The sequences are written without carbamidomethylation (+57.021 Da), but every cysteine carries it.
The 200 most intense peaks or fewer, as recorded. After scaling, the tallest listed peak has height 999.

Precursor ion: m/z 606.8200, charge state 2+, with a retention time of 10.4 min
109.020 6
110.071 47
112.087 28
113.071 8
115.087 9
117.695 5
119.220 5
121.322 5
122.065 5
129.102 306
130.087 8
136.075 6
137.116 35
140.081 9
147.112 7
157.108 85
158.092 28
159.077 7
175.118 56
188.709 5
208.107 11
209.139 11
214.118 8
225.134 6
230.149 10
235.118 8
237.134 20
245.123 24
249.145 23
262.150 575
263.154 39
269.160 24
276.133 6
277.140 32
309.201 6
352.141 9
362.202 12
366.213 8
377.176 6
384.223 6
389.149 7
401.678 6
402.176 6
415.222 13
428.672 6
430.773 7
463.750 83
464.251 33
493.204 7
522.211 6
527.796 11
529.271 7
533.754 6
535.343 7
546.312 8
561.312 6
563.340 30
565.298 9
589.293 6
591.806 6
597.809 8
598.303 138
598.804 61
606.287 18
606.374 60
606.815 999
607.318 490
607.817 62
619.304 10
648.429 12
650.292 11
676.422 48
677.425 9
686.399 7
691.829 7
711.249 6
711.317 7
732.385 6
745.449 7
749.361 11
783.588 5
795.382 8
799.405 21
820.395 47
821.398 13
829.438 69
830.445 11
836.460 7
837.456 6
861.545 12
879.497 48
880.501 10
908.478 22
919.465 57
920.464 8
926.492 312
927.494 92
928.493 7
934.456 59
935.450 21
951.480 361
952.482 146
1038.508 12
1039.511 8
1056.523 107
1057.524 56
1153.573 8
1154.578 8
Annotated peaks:
175.12  y1 +R
262.15  y2 +S
377.18  y3 +D
650.29  y5 +IC
749.36  y6 +V
820.40  y7 +A
919.47  y8 +V
1056.52  y9 +H
563.34  b5
676.42  b6 +I
836.46  b7 +C
951.48  b8 +D
1038.51  b9 +S
157.11  y1-H2O
158.09  y1-NH3
245.12  y2-NH3
277.14  b2-NH3
546.31  b5-NH3
934.46  b8-NH3
535.34  a5
648.43  a6
597.81  p-H2O^2+
598.30  p-NH3^2+
606.82  p^2+
209.14  int. HV-CO
237.13  int. HV
389.15  int. ICD
110.07  imm H
112.09  imm R-NH3
263.15  y2 isotope
598.80  p-NH3^2+ isotope
607.32  p^2+ isotope
607.82  p^2+ 2nd isotope
677.43  b6 isotope
821.40  y7 isotope
837.46  b7 isotope
920.46  y8 isotope
952.48  b8 isotope
1039.51  b9 isotope
1057.52  y9 isotope
ID: RHVAVICDSR
Confidence: good, 90%
Modified residues: only the fixed ones
Calculated mass: 1211.6193 Da
Bonds covered: 9 of 9
From protein: DNA-binding protein SMUBP-2 (IGHMBP2, P38935)
Residues: 606-615
Species: Homo sapiens

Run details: The biological source of the sample is Homo sapiens. The sample: strain: HEK293; material: cells; extract: total proteome; method: SILAC labelling; fraction: 02. Digestion was done with trypsin. Dissociation method: HCD.